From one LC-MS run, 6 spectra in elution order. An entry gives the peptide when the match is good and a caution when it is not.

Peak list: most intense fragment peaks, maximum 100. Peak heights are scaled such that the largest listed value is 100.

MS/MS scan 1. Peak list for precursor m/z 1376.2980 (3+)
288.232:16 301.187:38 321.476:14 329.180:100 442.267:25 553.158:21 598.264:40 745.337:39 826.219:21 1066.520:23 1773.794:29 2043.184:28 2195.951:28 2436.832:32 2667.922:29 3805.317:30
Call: SAAVLN(deam)GVGEQSPDINQGVDREDGEIGAGDQGLMFGYAC(cam)K picked at isotope +1 [0.40] or SAAVLNGVGEQSPDIN(deam)QGVDREDGEIGAGDQGLMFGYAC(cam)K picked at isotope +1 [0.10]
Fragment ions under the best match:
| m/z | ion |
|---|---|
| 598.264 | y5 |
| 745.337 | y6 |
| 1773.794 | y17 |
| 329.180 | b4 |
| 442.267 | b5 |
| 301.187 | a4 |

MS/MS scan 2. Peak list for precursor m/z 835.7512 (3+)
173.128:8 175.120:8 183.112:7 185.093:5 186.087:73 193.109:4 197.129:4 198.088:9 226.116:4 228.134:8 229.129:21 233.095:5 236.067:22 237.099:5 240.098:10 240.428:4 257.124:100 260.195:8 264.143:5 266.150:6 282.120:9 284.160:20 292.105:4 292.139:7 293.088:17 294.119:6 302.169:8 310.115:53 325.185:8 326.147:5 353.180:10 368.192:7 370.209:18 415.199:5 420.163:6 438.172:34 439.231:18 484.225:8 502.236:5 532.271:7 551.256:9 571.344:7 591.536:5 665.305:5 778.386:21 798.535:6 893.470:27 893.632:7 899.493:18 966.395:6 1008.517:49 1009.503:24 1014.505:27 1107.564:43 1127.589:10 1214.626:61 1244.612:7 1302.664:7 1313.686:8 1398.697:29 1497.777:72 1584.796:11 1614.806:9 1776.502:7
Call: (cam)-DHQINLIDTPGHVDFTIEVER [0.50] or DH(cam)QINLIDTPGHVDFTIEVER [0.20]
Fragment ions under the best match:
| m/z | ion |
|---|---|
| 175.120 | y1 |
| 532.271 | y4 |
| 893.470 | y7 |
| 1008.517 | y8 |
| 1244.612 | y10 |
| 1614.806 | y14 |
| 310.115 | b2 |
| 438.172 | b3 |
| 551.256 | b4 |
| 665.305 | b5 |
| 778.386 | b6 |
| 1107.564 | b9 |
| 1398.697 | b12 |
| 292.105 | b2-H2O |
| 420.163 | b3-H2O |
| 282.120 | a2 |
| 292.139 | int PGH |

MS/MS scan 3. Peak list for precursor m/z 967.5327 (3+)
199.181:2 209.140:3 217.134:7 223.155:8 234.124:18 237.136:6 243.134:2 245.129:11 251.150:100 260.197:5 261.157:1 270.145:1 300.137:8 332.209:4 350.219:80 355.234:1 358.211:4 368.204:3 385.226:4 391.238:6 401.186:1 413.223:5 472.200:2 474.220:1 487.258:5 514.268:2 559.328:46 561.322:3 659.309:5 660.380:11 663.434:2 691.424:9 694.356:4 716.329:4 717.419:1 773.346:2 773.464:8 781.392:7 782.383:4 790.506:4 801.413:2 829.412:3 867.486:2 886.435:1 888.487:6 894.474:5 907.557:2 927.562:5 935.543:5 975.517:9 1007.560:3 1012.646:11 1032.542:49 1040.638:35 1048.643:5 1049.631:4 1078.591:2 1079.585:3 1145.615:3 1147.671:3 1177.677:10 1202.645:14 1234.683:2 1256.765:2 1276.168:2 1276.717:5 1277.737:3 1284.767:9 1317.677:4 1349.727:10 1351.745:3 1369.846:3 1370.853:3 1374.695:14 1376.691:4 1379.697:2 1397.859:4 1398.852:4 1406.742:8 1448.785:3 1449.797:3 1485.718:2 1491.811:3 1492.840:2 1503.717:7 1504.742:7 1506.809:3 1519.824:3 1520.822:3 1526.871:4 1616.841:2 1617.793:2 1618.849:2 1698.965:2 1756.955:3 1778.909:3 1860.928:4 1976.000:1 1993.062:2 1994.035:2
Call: LHVPNRPIIPFIEGDGIGSDITPAMIK [0.75]
Fragment ions:
| m/z | ion |
|---|---|
| 260.197 | y2 |
| 391.238 | y3 |
| 559.328 | y5 |
| 660.380 | y6 |
| 773.464 | y7 |
| 888.487 | y8 |
| 975.517 | y9 |
| 1032.542 | y10 |
| 1145.615 | y11 |
| 1202.645 | y12 |
| 1317.677 | y13 |
| 1374.695 | y14 |
| 1503.717 | y15 |
| 1616.841 | y16 |
| 1860.928 | y18 |
| 1276.168 | y24 2+ |
| 251.150 | b2 |
| 350.219 | b3 |
| 561.322 | b5 |
| 717.419 | b6 |
| 927.562 | b8 |
| 1040.638 | b9 |
| 1284.767 | b11 |
| 1397.859 | b12 |
| 1526.871 | b13 |
| 1698.965 | b15 |
| 1485.718 | y15-H2O |
| 332.209 | b3-H2O |
| 223.155 | a2 |
| 1012.646 | a9 |
| 1256.765 | a11 |
| 1369.846 | a12 |
| 209.140 | int HV-CO |
| 217.134 | int PF-CO |
| 237.136 | int HV |
| 243.134 | int IE |
| 245.129 | int PF |
| 270.145 | int TPA |
| 300.137 | int PAM |
| 358.211 | int IPF |
| 368.204 | int PNR |
| 401.186 | int TPAM |
| 413.223 | int PAMI |
| 487.258 | int PFIE |
| 659.309 | int PFIEGD |
| 691.424 | int PNRPII |
| 1370.853 | a12 M+1 |
| 1398.852 | b12 M+1 |

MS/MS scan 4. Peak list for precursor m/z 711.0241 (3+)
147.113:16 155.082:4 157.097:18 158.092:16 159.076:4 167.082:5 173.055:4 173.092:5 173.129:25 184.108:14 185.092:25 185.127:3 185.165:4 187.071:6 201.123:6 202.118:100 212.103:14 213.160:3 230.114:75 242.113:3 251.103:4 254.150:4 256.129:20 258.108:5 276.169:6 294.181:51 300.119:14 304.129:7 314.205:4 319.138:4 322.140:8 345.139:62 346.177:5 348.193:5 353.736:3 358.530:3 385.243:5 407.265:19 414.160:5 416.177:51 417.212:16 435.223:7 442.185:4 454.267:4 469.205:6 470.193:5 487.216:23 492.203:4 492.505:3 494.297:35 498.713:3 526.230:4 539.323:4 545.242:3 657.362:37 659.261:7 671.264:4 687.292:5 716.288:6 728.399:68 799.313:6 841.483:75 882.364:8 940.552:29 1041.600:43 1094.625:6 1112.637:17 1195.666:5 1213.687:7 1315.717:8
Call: (cam)-TADAAGDGTTTATVLAYSIFK [0.90]
Calculated mass: 2130.0481 Da
Precursor error: +1.1 ppm
Order taken from the database: G6-D7
Fragment ions:
| m/z | ion |
|---|---|
| 147.113 | y1 |
| 294.181 | y2 |
| 407.265 | y3 |
| 494.297 | y4 |
| 657.362 | y5 |
| 728.399 | y6 |
| 841.483 | y7 |
| 940.552 | y8 |
| 1041.600 | y9 |
| 1112.637 | y10 |
| 1213.687 | y11 |
| 159.076 | b1 |
| 230.114 | b2 |
| 345.139 | b3 |
| 416.177 | b4 |
| 487.216 | b5 |
| 659.261 | b7 |
| 716.288 | b8 |
| 276.169 | y2-H2O |
| 1094.625 | y10-H2O |
| 1195.666 | y11-H2O |
| 212.103 | b2-H2O |
| 469.205 | b5-H2O |
| 526.230 | b6-H2O |
| 799.313 | b9-H2O |
| 202.118 | a2 |
| 155.082 | int TA-H2O |
| 173.055 | int GD |
| 173.092 | int TA |
| 173.129 | int TV-CO |
| 185.127 | int LA |
| 185.165 | int VL-CO |
| 187.071 | int AD |
| 201.123 | int TV |
| 213.160 | int VL |
| 251.103 | int YS |
| 258.108 | int ADA |
| 304.129 | int AYS-H2O |
| 322.140 | int AYS |
| 348.193 | int LAY |
| 385.243 | int ATVL |
| 435.223 | int LAYS |

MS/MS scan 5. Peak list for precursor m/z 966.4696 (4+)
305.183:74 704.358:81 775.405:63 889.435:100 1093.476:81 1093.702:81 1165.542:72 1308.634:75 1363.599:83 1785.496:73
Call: QASITM(ox)GPSGNSGAAAAFLDAALAQHVFNSANAGNDLSAK picked at isotope +1 [0.40] or QASITM(ox)GPSGDSGAAAAFLDAALAQHVFNSANAGNDLSAK [0.20]
Fragment ions under the best match:
| m/z | ion |
|---|---|
| 305.183 | y3 |
| 704.358 | y7 |
| 775.405 | y8 |
| 889.435 | y9 |
| 1308.634 | y13 |

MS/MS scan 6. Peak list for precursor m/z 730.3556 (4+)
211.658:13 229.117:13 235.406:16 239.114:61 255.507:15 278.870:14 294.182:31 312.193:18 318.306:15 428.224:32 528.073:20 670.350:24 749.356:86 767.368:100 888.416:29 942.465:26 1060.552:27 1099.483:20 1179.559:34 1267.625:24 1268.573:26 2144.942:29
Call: THLQDATPLTLGQEFSGYASMLEH(cam)SK [0.35]
Fragment ions:
| m/z | ion |
|---|---|
| 428.224 | y3 |
| 670.350 | y5 |
| 888.416 | y7 |
| 1179.559 | y10 |
| 239.114 | b2 |
| 767.368 | b7 |
| 749.356 | b7-H2O |
| 1060.552 | b10-H2O |
| 294.182 | int TPL-H2O |
| 312.193 | int TPL |

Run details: Conditions of this sample: organism: Helicobacter pylori. Protease: trypsin.